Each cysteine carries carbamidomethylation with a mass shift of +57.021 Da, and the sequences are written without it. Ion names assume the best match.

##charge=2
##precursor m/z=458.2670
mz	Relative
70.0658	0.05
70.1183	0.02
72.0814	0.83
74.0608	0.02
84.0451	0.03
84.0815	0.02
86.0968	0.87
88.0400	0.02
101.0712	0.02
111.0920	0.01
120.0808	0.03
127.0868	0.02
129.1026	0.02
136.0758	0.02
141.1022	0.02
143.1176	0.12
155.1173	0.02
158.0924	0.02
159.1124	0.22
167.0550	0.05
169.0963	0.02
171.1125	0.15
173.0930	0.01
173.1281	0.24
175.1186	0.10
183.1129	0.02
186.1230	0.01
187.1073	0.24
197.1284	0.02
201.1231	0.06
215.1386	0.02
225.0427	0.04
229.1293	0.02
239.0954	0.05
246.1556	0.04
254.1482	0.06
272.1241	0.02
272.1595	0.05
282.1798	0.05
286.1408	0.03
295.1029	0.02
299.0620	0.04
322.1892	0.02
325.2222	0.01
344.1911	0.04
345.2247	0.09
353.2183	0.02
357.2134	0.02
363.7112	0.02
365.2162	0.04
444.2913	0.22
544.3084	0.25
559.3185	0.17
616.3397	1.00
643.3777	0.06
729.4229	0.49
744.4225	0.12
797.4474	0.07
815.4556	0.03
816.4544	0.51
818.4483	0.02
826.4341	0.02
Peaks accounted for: 72.08 -> imm. V, 86.10 -> imm. L/I, 88.04 -> imm. D, 143.12 -> int IG-CO, 158.09 -> y1-NH3, 159.11 -> a2, 169.10 -> b2-H2O, 171.11 -> int IG, 173.13 -> int SI-CO, 175.12 -> y1, 183.11 -> int SI-H2O, 187.11 -> b2, 201.12 -> int SI, 229.13 -> y2-NH3, 246.16 -> y2, 272.12 -> int GDV, 282.18 -> b3-H2O, 286.14 -> int IGD, 345.22 -> y3, 357.21 -> b4, 365.22 -> y7^2, 444.29 -> y4, 559.32 -> y5, 616.34 -> y6, 729.42 -> y7, 816.45 -> y8
Match: VSIGDVVAR, very strong
Modifications: none; Elemental formula: C39H70N12O13; Theoretical neutral mass: 914.5185 Da; Error: +1.0 ppm; Bond coverage: 8 of 8; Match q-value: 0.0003; Protein: DNA-directed RNA polymerase subunit beta' (rpoC, Q9HWC9); Position in protein: 1115-1123; Species: Pseudomonas aeruginosa; Precursor neutral mass: 914.519 Da; Residues whose order the peaks leave open: none

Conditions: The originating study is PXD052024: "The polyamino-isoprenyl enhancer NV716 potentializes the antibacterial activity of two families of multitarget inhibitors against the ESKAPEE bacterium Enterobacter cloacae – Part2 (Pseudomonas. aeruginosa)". Material from Pseudomonas aeruginosa BWHPSA046 was analysed. Recorded for this sample: strain: PAO1; material: total cell lysate; extract: streptavidin enrichment of desthiobiotin-clicked proteins. The enzyme used for digestion was trypsin. Run on Q Exactive Plus. Peaks come from MaxQuant's processed lists, in which most multiply charged fragments are given as 1+.